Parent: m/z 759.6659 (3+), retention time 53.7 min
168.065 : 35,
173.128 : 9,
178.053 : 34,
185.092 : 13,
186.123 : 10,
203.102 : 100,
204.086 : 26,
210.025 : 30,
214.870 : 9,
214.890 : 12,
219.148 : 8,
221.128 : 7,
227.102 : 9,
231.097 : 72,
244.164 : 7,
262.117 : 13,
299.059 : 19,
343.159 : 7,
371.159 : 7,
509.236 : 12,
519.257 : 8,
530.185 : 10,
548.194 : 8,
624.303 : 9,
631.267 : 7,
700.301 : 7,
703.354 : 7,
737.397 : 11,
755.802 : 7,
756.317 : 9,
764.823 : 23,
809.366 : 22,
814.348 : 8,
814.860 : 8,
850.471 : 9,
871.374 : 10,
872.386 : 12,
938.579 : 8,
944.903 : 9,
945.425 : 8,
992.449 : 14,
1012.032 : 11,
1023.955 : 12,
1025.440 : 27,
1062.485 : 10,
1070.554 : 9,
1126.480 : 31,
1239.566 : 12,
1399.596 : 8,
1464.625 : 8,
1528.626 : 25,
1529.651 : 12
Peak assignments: 509.236 [y(5)], 809.366 [y(7)], 1025.440 [y(9)], 1126.480 [y(10)], 1239.566 [y(11)], 1399.596 [y(12)], 700.301 [y(12)^2], 1528.626 [y(13)], 764.823 [y(13)^2], 814.348 [y(14)^2], 871.374 [y(15)^2], 944.903 [y(16)^2], 1023.955 [y(18)^2], 231.097 [b(2)], 1062.485 [y(10)-CH4SO], 756.317 [y(13)-NH3^2], 371.159 [b(4)-H2O], 203.102 [a(2)], 262.117 [internal FN], 343.159 [internal NVE]
Peptide call: TEGTFNVEC[Carbamidomethyl]LTTDHYTGGM[Oxidation]K [99%]
Mods: carbamidomethylation on C9 and oxidation on M19
Theoretical neutral mass: 2275.9725 Da
Mass error: +1.5 ppm
Cleavages seen: 11 of 19
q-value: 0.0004
Source protein: Ceruloplasmin (CP, P00450)
Residues: 691-710
Protein's organism: Homo sapiens

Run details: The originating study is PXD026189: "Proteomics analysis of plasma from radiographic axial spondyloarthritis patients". The biological source of the sample is Homo sapiens. Sample conditions: material: depleted plasma; treatment: adalimumab; clinical group: axial spondyloarthritis, responder. Proteins were proteolysed with trypsin. Instrument: Q Exactive HF.